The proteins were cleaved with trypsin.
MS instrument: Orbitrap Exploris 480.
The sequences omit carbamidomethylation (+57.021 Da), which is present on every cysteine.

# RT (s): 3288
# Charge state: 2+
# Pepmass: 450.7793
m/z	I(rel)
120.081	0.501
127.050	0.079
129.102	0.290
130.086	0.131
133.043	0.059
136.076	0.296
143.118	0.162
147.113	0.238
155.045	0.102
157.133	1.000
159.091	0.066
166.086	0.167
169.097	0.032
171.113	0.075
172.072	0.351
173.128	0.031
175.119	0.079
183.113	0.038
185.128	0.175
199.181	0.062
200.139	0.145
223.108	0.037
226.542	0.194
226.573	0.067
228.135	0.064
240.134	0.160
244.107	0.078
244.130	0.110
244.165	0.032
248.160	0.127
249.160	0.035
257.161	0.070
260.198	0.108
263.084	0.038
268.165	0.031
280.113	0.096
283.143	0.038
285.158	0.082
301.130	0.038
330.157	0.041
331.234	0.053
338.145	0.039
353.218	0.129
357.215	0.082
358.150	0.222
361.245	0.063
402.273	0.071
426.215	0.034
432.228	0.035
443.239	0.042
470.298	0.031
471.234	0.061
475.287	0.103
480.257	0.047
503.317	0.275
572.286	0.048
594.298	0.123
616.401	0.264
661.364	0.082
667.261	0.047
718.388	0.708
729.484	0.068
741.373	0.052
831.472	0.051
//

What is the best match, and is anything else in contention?
GNIITAALK - firm

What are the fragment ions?
* 172.072 = b2
* 129.102 = y1-H2O
* 503.317 = y5
* 616.401 = y6
* 147.113 = y1
* 130.086 = y1-NH3
* 244.130 = int(TAA)
* 260.198 = y2
* 155.045 = b2-NH3
* 285.158 = b3
* 357.215 = int(ITAA)
* 402.273 = y4
* 257.161 = a3
* 729.484 = y7
* 331.234 = y3